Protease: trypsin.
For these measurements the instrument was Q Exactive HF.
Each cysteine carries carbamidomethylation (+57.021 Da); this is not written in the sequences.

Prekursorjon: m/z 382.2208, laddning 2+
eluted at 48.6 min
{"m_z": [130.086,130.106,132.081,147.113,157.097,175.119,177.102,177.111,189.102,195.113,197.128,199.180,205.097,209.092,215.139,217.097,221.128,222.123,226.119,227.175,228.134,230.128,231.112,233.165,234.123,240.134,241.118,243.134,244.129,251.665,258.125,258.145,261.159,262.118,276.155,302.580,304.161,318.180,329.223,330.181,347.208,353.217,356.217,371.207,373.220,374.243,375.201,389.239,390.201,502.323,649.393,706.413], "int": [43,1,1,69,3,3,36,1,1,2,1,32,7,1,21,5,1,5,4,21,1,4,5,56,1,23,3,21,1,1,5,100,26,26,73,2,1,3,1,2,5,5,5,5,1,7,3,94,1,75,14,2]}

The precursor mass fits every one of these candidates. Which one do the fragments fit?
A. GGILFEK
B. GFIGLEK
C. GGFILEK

Which one? C, GGFILEK.

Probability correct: 99%
Annotation:
- y(1)-NH3, 130.086
- y(1), 147.113
- int(GF-CO), 177.102
- int(IL-CO), 199.180
- int(GF), 205.097
- int(LE-CO), 215.139
- int(IL), 227.175
- int(FI-CO), 233.165
- a(3), 234.123
- int(LE), 243.134
- y(4)^2, 251.665
- y(2)-H2O, 258.145
- int(FI), 261.159
- b(3), 262.118
- y(2), 276.155
- int(GFI), 318.180
- a(4), 347.208
- int(ILE), 356.217
- prec-H2O^2, 373.220
- int(FIL), 374.243
- b(4), 375.201
- y(3), 389.239
- y(4), 502.323
- y(5), 649.393
- y(6), 706.413